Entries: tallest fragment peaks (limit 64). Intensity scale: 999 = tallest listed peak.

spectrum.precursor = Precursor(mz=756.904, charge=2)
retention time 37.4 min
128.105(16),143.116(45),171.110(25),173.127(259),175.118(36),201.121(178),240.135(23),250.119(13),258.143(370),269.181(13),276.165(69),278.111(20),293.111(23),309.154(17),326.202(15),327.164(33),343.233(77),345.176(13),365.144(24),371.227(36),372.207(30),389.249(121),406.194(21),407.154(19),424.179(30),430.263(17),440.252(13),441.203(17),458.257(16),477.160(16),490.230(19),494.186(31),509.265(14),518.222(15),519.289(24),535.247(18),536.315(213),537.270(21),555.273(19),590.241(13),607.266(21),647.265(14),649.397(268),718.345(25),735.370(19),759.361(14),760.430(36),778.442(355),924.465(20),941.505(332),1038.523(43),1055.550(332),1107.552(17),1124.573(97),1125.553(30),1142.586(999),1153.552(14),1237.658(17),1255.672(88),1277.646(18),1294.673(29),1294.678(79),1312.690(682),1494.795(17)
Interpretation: SIGLSNYELFLTR [99%]
Molecular formula: C69H109N17O21; Bond coverage: 11 of 12
Fragment ions: 143.12 int IG-CO | 171.11 int IG | 173.13 a2 | 175.12 y1 | 201.12 b2 | 240.14 b3-H2O | 250.12 int NY-CO | 258.14 b3 | 276.17 y2 | 278.11 int NY | 293.11 int YE | 343.23 a4 | 365.14 int SNY | 371.23 b4 | 389.25 y3 | 406.19 int YEL | 407.15 int NYE | 430.26 a5 | 440.25 b5-H2O | 458.26 b5 | 494.19 int SNYE | 519.29 y4-NH3 | 536.32 y4 | 555.27 b6-NH3 | 649.40 y5 | 718.35 b7-NH3 | 735.37 b7 | 760.43 y6-H2O | 778.44 y6 | 924.47 y7-NH3 | 941.51 y7 | 1038.52 y8-NH3 | 1055.55 y8 | 1107.55 b10-NH3 | 1124.57 b10 | 1125.55 y9-NH3 | 1142.59 y9 | 1237.66 b11 | 1255.67 y10 | 1294.68 y11-H2O | 1312.69 y11

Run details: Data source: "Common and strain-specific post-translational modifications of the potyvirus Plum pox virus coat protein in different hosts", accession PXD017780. Sample conditions: material: purified virions; extract: phosphopeptide enrichment (IMAC). Protease for the digest: trypsin. Instrument = TripleTOF 5600.